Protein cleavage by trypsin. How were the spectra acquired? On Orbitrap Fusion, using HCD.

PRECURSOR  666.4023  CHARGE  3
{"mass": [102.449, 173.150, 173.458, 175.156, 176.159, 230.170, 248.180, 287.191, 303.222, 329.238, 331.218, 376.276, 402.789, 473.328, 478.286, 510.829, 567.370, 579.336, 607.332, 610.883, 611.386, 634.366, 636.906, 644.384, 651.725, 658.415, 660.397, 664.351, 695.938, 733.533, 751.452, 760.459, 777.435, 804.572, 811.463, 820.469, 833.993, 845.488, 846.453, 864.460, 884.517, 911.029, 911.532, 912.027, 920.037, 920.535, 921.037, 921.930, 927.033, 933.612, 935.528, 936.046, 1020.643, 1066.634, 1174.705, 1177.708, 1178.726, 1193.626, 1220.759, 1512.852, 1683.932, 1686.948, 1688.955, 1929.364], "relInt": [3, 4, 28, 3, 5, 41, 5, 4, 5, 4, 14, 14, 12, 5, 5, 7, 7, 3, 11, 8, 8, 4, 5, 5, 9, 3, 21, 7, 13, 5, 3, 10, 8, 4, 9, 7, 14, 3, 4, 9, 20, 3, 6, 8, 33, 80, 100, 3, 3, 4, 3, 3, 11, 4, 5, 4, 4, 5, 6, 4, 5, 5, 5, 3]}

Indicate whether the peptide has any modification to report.
Yes. To be listed: a TMT 6/10/11-plex tag on the N-terminus, a TMT 6/10/11-plex tag on K11 and a TMT 6/10/11-plex tag on K12.

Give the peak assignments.
y1 = 376.276, y2 = 733.533, y3 = 804.572, y3++ = 402.789, y4 = 933.612, y5 = 1020.643, y5++ = 510.829, y6++ = 567.370, y7 = 1220.759, y7++ = 610.883, y9++ = 695.938, y10++ = 760.459, y11++ = 833.993, b1 = 331.218, b2 = 478.286, b3 = 607.332, b4 = 664.351, b5 = 777.435, b6 = 864.460, b9 = 1193.626, b11++ = 811.463, y8-H2O++ = 658.415, y10-H2O++ = 751.452, b6-H2O = 846.453, a1 = 303.222, a3 = 579.336, prec-H2O+++ = 660.397, tag ion = 230.170, y7++ isotope = 611.386

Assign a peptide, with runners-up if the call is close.
(tmt)-TFEGLSLSEAK(tmt)K(tmt) (confidence 0.99)

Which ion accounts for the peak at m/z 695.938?
m/z 695.938 is identified as y9++, representing the last 9 residues (GLSLSEAKK), charge 2+.

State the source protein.
Radial spoke head protein 9 homolog (RSPH9, Q9H1X1), residues 172 to 183.

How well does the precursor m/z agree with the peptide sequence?
From the calculated m/z, 666.4011, an error of +1.9 ppm follows.